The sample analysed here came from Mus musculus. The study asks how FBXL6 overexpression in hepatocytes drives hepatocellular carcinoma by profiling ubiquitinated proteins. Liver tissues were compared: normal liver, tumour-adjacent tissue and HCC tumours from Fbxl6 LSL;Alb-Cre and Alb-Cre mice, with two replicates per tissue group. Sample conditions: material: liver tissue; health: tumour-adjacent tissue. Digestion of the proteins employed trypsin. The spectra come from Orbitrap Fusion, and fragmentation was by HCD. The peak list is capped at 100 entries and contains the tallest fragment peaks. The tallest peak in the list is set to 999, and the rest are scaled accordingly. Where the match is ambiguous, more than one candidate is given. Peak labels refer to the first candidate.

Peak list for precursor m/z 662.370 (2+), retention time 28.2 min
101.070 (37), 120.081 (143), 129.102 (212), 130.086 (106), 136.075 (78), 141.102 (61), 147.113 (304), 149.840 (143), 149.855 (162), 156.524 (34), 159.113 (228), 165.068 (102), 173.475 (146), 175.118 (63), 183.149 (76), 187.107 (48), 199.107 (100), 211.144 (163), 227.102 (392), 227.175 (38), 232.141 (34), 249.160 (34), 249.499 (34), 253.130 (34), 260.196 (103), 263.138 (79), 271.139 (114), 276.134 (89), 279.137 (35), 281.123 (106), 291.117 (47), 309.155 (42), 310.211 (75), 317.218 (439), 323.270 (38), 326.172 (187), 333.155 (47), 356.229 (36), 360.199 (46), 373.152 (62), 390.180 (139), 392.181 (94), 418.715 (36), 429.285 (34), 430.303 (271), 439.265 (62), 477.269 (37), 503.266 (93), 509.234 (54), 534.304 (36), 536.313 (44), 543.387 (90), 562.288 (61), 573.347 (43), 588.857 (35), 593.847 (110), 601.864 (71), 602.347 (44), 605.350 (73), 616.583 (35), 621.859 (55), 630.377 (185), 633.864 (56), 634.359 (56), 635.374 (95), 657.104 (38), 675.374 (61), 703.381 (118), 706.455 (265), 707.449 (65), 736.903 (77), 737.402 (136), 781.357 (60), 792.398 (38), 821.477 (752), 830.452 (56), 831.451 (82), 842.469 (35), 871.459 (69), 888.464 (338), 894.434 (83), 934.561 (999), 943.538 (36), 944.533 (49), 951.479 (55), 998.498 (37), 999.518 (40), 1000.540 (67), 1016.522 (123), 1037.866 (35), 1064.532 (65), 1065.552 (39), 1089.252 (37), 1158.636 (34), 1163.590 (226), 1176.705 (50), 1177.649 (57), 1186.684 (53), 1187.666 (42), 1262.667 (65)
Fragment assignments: 147.11 -> y1, 260.20 -> y2, 317.22 -> y3, 430.30 -> y4, 543.39 -> y5, 706.46 -> y6, 821.48 -> y7, 934.56 -> y8, 1176.71 -> y9, 588.86 -> y9^2, 390.18 -> b2, 503.27 -> b3, 781.36 -> b5, 894.43 -> b6, 1064.53 -> b8, 129.10 -> y1-18, 130.09 -> y1-17, 373.15 -> b2-17, 439.27 -> b3-64, 1000.54 -> b8-64, 630.38 -> parent-64^2, 392.18 -> internal LDY, 136.08 -> immonium Y
Proposed peptides:
#1 M(ox)K(gg)LDYILGLK - 99%
Mods: oxidation on M1 and a diglycine remnant of ubiquitin on K2
Monoisotopic mass: 1322.7268 Da
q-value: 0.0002
Organism: Mus musculus
Measured neutral mass: 1322.725 Da